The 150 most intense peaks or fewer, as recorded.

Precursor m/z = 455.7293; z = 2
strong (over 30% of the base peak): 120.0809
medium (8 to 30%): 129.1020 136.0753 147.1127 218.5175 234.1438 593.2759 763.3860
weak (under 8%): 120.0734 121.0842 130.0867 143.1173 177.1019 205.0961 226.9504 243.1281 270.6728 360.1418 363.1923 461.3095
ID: FGITEESK
Confidence in the match: very high, 99%
Chemical formula: C40H63N9O15
Precursor error: -0.3 ppm
Matched intensity: 80%
Bonds covered: 6 of 7
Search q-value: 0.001
Protein: SAP domain-containing protein (KXV57_007794, A0A229YAC3)
Taxon: Aspergillus fumigatus
Stretches of unproven order: T4-E5
Peak assignments: 147.1127 -> y1 | 234.1438 -> y2 | 363.1923 -> y3 | 593.2759 -> y5 | 763.3860 -> y7 | 205.0961 -> b2 | 129.1020 -> y1-H2O | 130.0867 -> y1-NH3 | 177.1019 -> a2 | 360.1418 -> int TEE | 120.0809 -> F immonium | 121.0842 -> F immonium iso1

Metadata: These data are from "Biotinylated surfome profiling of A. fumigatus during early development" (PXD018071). Source species: Aspergillus fumigatus CEA10. Recorded for this sample: strain: CEA10; extract: SDS buffer extract. The digestion used trypsin. The mass spectrometer used for acquisition was Q Exactive HF.